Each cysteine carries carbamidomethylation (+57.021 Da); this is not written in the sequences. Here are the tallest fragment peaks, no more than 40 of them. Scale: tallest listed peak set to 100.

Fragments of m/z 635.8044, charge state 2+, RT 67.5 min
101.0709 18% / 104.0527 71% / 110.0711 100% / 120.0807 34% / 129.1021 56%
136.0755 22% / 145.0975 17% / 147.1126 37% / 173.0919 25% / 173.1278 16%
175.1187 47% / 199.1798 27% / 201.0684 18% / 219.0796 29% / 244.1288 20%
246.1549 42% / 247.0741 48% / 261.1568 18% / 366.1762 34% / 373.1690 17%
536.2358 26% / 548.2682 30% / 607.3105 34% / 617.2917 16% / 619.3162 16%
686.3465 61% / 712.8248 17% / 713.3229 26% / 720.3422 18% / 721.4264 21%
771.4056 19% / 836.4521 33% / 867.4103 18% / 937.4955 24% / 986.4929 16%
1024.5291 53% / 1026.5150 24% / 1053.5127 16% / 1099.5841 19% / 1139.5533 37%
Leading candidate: MDSTDYQLAVK - near certain, 99%
PTMs: none | Precursor mass error: +2.5 ppm | Matched intensity: 37% | Backbone bonds with an ion: 6 of 10 | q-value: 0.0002 | Neutral mass: 1269.594 Da | Order not shown by the fragments: Y6-V10
Fragment assignments: 101.0709 immonium Q | 104.0527 immonium M | 129.1021 y1-H2O | 136.0755 immonium Y | 147.1126 y1 | 219.0796 a2 | 247.0741 b2 | 721.4264 y6 | 836.4521 y7 | 937.4955 y8 | 1024.5291 y9 | 1139.5533 y10

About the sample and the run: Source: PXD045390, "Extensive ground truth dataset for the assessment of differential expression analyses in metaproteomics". Digestion: trypsin. These are HCD spectra acquired on Orbitrap Exploris 480.